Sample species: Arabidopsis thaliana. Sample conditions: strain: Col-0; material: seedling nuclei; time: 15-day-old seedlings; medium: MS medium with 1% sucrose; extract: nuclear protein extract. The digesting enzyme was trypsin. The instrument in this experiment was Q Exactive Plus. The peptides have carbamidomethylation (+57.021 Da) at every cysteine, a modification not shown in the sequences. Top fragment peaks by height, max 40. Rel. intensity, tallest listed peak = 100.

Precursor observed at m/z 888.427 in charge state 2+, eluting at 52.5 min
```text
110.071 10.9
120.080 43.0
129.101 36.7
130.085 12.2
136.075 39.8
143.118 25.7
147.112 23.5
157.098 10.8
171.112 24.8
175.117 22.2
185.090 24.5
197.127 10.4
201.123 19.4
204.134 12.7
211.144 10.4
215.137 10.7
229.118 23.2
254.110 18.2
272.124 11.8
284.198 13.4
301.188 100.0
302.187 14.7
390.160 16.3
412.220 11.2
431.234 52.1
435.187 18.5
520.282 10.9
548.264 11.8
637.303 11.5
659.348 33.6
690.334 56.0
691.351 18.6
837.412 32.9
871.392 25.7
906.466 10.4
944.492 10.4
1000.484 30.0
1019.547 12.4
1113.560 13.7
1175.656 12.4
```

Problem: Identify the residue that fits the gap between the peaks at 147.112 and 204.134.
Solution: Gap of 57.022 observed, consistent with residue mass 57.021 for glycine (G).

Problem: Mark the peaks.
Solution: 147.112 -> y1 +K, 204.134 -> y2 +G, 301.188 -> y3 +P, 837.412 -> y7, 1000.484 -> y8 +Y, 1113.560 -> y9 +L, 229.118 -> b2 +LD, 129.101 -> y1-H2O, 130.085 -> y1-NH3, 412.220 -> y4-H2O, 201.123 -> a2, 157.098 -> int PS-CO, 185.090 -> int PS, 272.124 -> int PSS, 435.187 -> int PSSY, 120.080 -> F immonium, 136.075 -> Y immonium

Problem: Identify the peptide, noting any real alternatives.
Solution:
* LDPSSYLYFPYEPGK (almost certain, 99%)

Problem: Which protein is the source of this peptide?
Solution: Vesicle-associated protein 4-1 (PVA41, Q1ECE0), residues 79 to 93; it is shared, with other genes numbering 3.

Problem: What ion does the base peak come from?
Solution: That peak, m/z 301.188, is y3: the last 3 residues (PGK), charge 1+.

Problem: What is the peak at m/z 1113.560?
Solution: The peak at m/z 1113.560 is assigned to y9, which represents the last 9 residues (LYFPYEPGK), charge 1+.